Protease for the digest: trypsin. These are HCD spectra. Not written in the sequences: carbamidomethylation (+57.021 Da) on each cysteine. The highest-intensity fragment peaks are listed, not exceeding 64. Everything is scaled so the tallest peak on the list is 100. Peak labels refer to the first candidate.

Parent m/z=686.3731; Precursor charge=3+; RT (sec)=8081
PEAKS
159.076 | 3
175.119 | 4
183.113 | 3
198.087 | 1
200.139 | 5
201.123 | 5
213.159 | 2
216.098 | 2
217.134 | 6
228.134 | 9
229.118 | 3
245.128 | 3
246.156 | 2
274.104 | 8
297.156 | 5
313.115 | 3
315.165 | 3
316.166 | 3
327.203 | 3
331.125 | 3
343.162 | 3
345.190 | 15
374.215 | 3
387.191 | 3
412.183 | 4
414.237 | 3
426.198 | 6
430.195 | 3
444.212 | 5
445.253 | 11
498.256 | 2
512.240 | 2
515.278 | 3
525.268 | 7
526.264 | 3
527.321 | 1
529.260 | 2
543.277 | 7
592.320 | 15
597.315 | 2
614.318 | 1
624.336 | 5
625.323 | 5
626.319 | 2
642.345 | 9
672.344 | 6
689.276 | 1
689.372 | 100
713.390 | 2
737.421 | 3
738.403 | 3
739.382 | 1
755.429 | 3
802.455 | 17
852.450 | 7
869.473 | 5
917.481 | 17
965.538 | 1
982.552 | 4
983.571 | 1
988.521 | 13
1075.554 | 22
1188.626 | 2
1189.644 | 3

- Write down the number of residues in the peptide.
  It has 19 residues.

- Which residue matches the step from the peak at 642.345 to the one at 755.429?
  A difference of 113.084 is observed; it matches leucine or isoleucine (L/I), residue mass 113.084.

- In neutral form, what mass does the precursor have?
  Evaluating 3 × (m/z − 1.00728) gives 2056.097 Da.

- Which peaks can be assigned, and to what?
  175.12 = y1 +R, 246.16 = y2 +A, 374.22 = y3 +Q, 445.25 = y4 +A, 592.32 = y5 +F, 689.37 = y6 +P, 345.19 = y6^2+, 802.46 = y7 +L, 917.48 = y8 +D, 988.52 = y9 +A, 1075.55 = y10 +S, 1188.63 = y11 +I, 229.12 = b2 +LD, 343.16 = b3 +N, 444.21 = b4 +T, 543.28 = b5 +V, 642.35 = b6 +V, 755.43 = b7 +L, 869.47 = b8 +N, 982.55 = b9 +I, 672.34 = y6-17, 426.20 = b4-18, 525.27 = b5-18, 624.34 = b6-18, 625.32 = b6-17, 737.42 = b7-18, 738.40 = b7-17, 852.45 = b8-17, 965.54 = b9-17, 201.12 = a2, 315.17 = a3, 159.08 = int SA, 198.09 = int NT-18, 200.14 = int LN-28, 213.16 = int VL, 216.10 = int NT, 217.13 = int PF-28, 228.13 = int LN, 245.13 = int PF, 274.10 = int SAD, 313.12 = int DNT-18, 316.17 = int PFA, 327.20 = int VLN, 331.13 = int DNT, 414.24 = int NTVV, 430.20 = int DNTV

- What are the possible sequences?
  LDNTVVLNISADLPFAQAR
P(correct): 0.99

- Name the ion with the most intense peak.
  The ion y6 accounts for m/z 689.372: the last 6 residues (PFAQAR), charge 1+.

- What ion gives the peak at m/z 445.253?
  That peak, m/z 445.253, is y4: the last 4 residues (AQAR), charge 1+.